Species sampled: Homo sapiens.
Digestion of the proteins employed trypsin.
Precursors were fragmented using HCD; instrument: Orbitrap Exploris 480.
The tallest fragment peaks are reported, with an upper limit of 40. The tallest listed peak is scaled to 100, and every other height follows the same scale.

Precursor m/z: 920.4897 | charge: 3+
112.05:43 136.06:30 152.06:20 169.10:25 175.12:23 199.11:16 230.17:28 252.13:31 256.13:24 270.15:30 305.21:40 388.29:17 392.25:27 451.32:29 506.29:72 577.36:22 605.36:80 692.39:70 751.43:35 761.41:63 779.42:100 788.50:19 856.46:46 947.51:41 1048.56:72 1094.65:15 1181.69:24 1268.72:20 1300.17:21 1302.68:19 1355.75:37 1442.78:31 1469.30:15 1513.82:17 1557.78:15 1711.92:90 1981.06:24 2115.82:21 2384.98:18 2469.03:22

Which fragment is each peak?
451.32,y1 +K[+304.2071]
1094.65,y7
1181.69,y8 +S
1268.72,y9 +S
1355.75,y10 +S
1442.78,y11 +S
1513.82,y12 +A
1711.92,y14 +PT
856.46,y14 2+
1981.06,y17 +PAT
392.25,b1 +[+304.2071]-S
506.29,b2 +N
605.36,b3 +V
692.39,b4 +S
779.42,b5 +S
947.51,b7 +PA
1048.56,b8 +T
788.50,y4-NH3
761.41,b5-H2O
577.36,a3
751.43,a5
169.10,int(PA)
199.11,int(TP)
252.13,int(PAT-H2O)
256.13,int(SPA)
270.15,int(PAT)
305.21,whole tag

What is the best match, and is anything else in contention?
[+304.2071]-SNVSSPATPTASSSSSTTPTRK[+304.2071], confident

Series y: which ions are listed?
y1, y7, y8, y9, y10, y11, y12, y14 and y17.